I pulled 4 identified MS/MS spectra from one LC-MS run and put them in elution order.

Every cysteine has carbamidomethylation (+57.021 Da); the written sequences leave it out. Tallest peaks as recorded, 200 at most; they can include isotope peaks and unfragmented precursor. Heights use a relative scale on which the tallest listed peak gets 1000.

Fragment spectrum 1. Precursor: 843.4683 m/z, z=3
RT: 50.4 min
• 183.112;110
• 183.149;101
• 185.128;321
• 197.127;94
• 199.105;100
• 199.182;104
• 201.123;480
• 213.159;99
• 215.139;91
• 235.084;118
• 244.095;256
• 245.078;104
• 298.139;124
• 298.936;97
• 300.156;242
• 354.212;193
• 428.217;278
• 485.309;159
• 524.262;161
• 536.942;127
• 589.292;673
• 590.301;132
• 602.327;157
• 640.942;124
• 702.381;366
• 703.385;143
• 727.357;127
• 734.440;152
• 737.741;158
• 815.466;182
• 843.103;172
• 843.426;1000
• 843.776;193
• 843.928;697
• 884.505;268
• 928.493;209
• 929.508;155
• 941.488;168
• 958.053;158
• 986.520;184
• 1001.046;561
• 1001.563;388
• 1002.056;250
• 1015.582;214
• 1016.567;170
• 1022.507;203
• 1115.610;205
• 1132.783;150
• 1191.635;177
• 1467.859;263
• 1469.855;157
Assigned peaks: 589.292 is y7, 702.381 is y8 +L, 815.466 is y9 +I, 1015.582 is y11 +TV, 1467.859 is y15, 734.440 is y15^2, 1001.046 is y20^2, 185.128 is b2 +AL, 300.156 is b3 +D, 428.217 is b4 +Q, 354.212 is int PQK, 590.301 is y7 iso1, 703.385 is y8 iso1
Shortlist:
- ALDQVSFGIEPQKVTVILGPSGSGK picked at isotope +1 | fairly high
Chemical formula: C113H187N29O36
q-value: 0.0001
Taxon: Pseudoramibacter alactolyticus

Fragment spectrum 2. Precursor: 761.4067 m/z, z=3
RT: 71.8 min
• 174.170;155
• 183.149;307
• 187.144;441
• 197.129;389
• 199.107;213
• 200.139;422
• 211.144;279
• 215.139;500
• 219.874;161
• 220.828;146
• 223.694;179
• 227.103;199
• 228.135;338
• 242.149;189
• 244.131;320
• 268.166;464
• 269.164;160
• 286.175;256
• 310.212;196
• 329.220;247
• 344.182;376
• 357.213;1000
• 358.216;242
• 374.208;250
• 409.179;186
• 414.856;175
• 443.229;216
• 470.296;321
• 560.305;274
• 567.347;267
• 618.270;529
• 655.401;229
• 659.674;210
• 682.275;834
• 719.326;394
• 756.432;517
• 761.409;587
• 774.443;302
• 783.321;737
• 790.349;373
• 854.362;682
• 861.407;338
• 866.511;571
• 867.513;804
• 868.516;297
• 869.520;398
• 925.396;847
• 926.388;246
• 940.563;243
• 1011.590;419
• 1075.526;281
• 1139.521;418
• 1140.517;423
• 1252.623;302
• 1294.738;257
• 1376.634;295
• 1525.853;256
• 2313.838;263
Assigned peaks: 409.179 is y3 +M[Oxidation]DK, 682.275 is y6 +GSE, 783.321 is y7 +T, 854.362 is y8 +A, 925.396 is y9 +A, 1139.521 is y11 +TL, 1252.623 is y12 +L, 215.139 is b2 +IT, 286.175 is b3 +A, 357.213 is b4 +A, 470.296 is b5 +L, 567.347 is b6 +P, 244.131 is y2-18, 618.270 is y6-64, 719.326 is y7-64, 1075.526 is y11-64, 197.129 is b2-18, 268.166 is b3-18, 1011.590 is b10-18, 187.144 is a2, 329.220 is a4, 183.149 is int LP-28, 211.144 is int LP, 374.208 is int PIY, 560.305 is int PIYSV, 358.216 is b4 iso1, 1140.517 is y11 iso1
Shortlist:
- ITAALPIYSVLTLAATGSEM[Oxidation]DK picked at isotope +1 | high
Chemical formula: C101H169N23O34S
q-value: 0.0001
Taxon: Anaerostipes caccae

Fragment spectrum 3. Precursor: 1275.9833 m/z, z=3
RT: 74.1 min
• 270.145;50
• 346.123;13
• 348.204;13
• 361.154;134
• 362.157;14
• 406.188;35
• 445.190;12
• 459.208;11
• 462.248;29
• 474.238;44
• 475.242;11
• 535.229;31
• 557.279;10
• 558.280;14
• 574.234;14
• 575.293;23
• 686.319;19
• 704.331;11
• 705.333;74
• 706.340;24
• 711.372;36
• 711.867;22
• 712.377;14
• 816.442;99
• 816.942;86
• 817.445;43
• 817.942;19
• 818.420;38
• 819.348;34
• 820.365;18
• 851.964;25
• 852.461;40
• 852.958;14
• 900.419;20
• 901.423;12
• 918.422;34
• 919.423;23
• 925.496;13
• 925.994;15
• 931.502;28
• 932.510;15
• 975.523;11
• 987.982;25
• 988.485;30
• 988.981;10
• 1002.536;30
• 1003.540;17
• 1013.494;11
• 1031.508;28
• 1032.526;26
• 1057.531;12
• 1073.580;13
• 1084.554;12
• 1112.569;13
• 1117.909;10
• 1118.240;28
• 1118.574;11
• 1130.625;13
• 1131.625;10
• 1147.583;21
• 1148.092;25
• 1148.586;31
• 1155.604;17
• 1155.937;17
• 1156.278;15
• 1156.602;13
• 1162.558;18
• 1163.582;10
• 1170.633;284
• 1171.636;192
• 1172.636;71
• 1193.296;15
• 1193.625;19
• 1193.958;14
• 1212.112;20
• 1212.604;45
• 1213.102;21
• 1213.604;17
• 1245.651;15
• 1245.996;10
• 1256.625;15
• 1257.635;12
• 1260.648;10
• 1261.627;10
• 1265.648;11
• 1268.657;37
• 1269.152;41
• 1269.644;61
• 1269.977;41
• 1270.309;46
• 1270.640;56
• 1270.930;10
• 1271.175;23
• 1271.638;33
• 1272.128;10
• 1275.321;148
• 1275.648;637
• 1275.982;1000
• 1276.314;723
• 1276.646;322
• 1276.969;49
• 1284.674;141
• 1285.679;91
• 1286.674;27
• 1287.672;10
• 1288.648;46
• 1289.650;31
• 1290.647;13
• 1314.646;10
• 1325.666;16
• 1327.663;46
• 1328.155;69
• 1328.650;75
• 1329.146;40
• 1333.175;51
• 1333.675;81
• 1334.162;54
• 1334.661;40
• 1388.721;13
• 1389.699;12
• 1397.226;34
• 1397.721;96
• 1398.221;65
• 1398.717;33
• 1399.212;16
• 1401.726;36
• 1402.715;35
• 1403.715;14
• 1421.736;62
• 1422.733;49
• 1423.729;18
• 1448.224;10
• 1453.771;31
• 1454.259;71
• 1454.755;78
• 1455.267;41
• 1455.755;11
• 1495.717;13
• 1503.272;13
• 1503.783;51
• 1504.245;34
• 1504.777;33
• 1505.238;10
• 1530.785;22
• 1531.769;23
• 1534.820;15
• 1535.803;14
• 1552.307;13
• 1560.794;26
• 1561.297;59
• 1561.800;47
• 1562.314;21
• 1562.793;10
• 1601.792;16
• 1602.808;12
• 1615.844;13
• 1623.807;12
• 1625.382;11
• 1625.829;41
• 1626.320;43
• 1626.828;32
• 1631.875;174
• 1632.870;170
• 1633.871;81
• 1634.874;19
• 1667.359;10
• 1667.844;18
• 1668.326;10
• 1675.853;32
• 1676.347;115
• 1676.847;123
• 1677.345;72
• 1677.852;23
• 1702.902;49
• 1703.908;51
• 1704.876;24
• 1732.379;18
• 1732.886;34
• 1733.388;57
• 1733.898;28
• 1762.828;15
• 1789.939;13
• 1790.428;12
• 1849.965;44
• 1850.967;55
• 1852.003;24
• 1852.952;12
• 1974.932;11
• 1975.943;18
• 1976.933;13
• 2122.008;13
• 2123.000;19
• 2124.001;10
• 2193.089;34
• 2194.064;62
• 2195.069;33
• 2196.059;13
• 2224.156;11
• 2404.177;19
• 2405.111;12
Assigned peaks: 406.188 is y3 +ACR, 535.229 is y4 +E, 705.333 is y6 +GI, 818.420 is y7 +I, 931.502 is y8 +L, 1002.536 is y9 +A, 1073.580 is y10 +A, 1170.633 is y11 +P, 1284.674 is y12 +N, 1421.736 is y13 +H, 711.372 is y13^2, 1534.820 is y14 +L, 1631.875 is y15 +P, 816.442 is y15^2, 1702.902 is y16 +A, 851.964 is y16^2, 1849.965 is y17 +F, 925.496 is y17^2, 1147.583 is y21^2, 1212.112 is y22^2 +E, 1268.657 is y23^2 +I, 1333.175 is y24^2 +E, 1397.226 is y25^2 +K, 1453.771 is y26^2 +L, 1503.272 is y27^2 +V, 1560.794 is y28^2 +D, 1675.853 is y30^2 +TE, 1732.379 is y31^2 +I, 361.154 is b3 +SCI, 474.238 is b4 +I, 575.293 is b5 +T, 704.331 is b6 +E, 819.348 is b7 +D, 918.422 is b8 +V, 1031.508 is b9 +L, 1288.648 is b11 +KE, 1401.726 is b12 +I, 1530.785 is b13 +E, 1601.792 is b14 +A, 1974.932 is b17 +CNV, 987.982 is b17^2, 2122.008 is b18 +F, 2193.089 is b19 +A, 1327.663 is b23^2, 1503.783 is b27^2, 1388.721 is y25-17^2, 1552.307 is y28-17^2, 1667.359 is y30-17^2, 557.279 is b5-18, 686.319 is b6-18, 900.419 is b8-18, 1013.494 is b9-18, 1261.627 is b22-18^2, 1260.648 is a11, 1275.321 is precursor^3, 346.123 is int TED, 348.204 is int PLH, 445.190 is int TEDV, 459.208 is int ITED, 462.248 is int PLHN, 362.157 is b3 iso1, 475.242 is b4 iso1, 558.280 is b5-18 iso1, 706.340 is y6 iso1, 711.867 is y13^2 iso1, 816.942 is y15^2 iso1, 817.445 is y15^2 iso2, 817.942 is y15^2 iso3, 852.461 is y16^2 iso1, 852.958 is y16^2 iso2, 901.423 is b8-18 iso1, 919.423 is b8 iso1, 925.994 is y17^2 iso1, 932.510 is y8 iso1, 988.485 is b17^2 iso1, 988.981 is b17^2 iso2, 1003.540 is y9 iso1, 1148.092 is y21^2 iso1, 1148.586 is y21^2 iso2, 1171.636 is y11 iso1, 1172.636 is y11 iso2, 1212.604 is y22^2 iso1, 1213.102 is y22^2 iso2, 1213.604 is y22^2 iso3, 1269.152 is y23^2 iso1, 1269.644 is y23^2 iso2, 1275.648 is precursor^3 iso1, 1275.982 is precursor^3 iso2, 1276.314 is precursor^3 iso3, 1285.679 is y12 iso1, 1286.674 is y12 iso2, 1287.672 is y12 iso3, 1289.650 is b11 iso1, 1290.647 is b11 iso2, 1328.155 is b23^2 iso1, 1328.650 is b23^2 iso2, 1329.146 is b23^2 iso3, 1333.675 is y24^2 iso1, 1397.721 is y25^2 iso1, 1398.221 is y25^2 iso2, 1398.717 is y25^2 iso3, 1422.733 is y13 iso1, 1423.729 is y13 iso2, 1561.297 is y28^2 iso1, 1561.800 is y28^2 iso2, 1562.314 is y28^2 iso3, 1602.808 is b14 iso1, 1632.870 is y15 iso1, 1633.871 is y15 iso2, 1634.874 is y15 iso3, 1676.347 is y30^2 iso1, 1676.847 is y30^2 iso2, 1677.345 is y30^2 iso3, 1703.908 is y16 iso1, 1732.886 is y31^2 iso1, 1733.388 is y31^2 iso2, 1733.898 is y31^2 iso3, 1850.967 is y17 iso1, 1975.943 is b17 iso1, 1976.933 is b17 iso2, 2123.000 is b18 iso1, 2124.001 is b18 iso2
Shortlist:
- SCIITEDVLKEIEACNVFAPLHNPAALIGIEACR picked at isotope +2 | high
Chemical formula: C166H271N45O52S3
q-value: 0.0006
Taxon: Anaerostipes caccae

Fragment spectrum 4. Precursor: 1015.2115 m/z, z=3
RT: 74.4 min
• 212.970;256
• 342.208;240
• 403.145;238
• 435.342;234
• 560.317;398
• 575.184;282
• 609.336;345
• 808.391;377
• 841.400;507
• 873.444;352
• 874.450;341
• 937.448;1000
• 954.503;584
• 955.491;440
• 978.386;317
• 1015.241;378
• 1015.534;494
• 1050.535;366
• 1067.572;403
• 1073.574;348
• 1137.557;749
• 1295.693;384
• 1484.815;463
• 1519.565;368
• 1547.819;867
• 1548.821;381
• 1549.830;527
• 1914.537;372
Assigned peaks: 560.317 is y6, 808.391 is y8 +TM[Oxidation], 937.448 is y9 +E, 1050.535 is y10 +I, 1137.557 is y11 +S, 1547.819 is y15, 841.400 is b10, 954.503 is b11 +L, 1067.572 is b12 +L, 1295.693 is b14 +LD, 873.444 is y9-64, 874.450 is y9-64 iso1, 1548.821 is y15 iso1, 1549.830 is y15 iso2
Shortlist:
- LAGDAGAGDILLLDVTPLSLSIETM[Oxidation]GGVATR picked at isotope +1 | fairly high
Chemical formula: C131H224N34O46S
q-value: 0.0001
Taxon: Anaerostipes caccae

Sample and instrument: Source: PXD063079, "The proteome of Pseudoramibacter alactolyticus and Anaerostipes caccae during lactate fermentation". The study's record names Anaerostipes caccae and Pseudoramibacter alactolyticus. Sample details: material: cells; time: mid-exponential phase. Proteins were digested with trypsin. Recorded with HCD fragmentation (instrument: Q Exactive).